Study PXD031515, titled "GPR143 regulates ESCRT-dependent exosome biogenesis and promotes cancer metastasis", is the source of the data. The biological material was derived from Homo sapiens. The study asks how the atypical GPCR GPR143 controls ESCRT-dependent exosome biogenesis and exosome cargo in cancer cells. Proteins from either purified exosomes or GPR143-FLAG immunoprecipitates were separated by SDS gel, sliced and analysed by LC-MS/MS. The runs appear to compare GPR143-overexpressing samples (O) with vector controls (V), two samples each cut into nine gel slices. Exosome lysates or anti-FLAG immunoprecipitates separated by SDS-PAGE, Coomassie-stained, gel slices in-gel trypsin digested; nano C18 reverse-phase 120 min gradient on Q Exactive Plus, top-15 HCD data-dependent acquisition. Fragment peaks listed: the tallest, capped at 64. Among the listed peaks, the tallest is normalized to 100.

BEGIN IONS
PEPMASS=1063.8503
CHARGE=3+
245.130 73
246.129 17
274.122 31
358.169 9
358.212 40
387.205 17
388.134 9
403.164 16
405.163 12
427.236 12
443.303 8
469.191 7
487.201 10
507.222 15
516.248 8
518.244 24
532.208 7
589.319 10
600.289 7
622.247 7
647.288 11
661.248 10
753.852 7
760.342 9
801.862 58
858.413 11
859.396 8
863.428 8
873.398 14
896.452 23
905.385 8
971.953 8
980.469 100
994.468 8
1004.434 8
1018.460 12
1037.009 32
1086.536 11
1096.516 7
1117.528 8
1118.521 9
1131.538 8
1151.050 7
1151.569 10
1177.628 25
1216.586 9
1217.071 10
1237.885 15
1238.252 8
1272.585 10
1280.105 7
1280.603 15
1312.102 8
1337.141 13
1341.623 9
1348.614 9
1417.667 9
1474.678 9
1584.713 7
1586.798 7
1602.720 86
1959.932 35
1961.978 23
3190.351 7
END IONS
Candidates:
* MIIC(cam)LEEEVLPFIPSASEHMLKDC(cam)EAK [0.99]
Monoisotopic mass: 3188.5266 Da; Explained intensity: 68%; Backbone bonds with an ion: 15 of 26; Stretches of unproven order: M1-I2, P11-F12, P14-E18, L21-K22, C24-K27
Explained peaks: b2 = 245.13, internal-IC(cam)-28 = 246.13, internal-IC(cam) = 274.12, b3 = 358.21, internal-IIC(cam) = 387.21, internal-EEE = 388.13, internal-C(cam)LE = 403.16, internal-EEEV = 487.20, y4 = 507.22, internal-IC(cam)LE = 516.25, b4 = 518.24, internal-C(cam)LEE = 532.21, y5 = 622.25, y14^2 = 801.86, y15^2 = 858.41, y7 = 863.43, y17-17^2 = 971.95, y17^2 = 980.47, y8 = 994.47, b8 = 1018.46, y18^2 = 1037.01, y19^2 = 1086.54, b9 = 1117.53, b9 isotope = 1118.52, y9 = 1131.54, y20^2 = 1151.05, y20^2 isotope = 1151.57, y22^2 = 1280.11, y22^2 isotope = 1280.60, y14-18 = 1584.71, y14 = 1602.72, y17 = 1959.93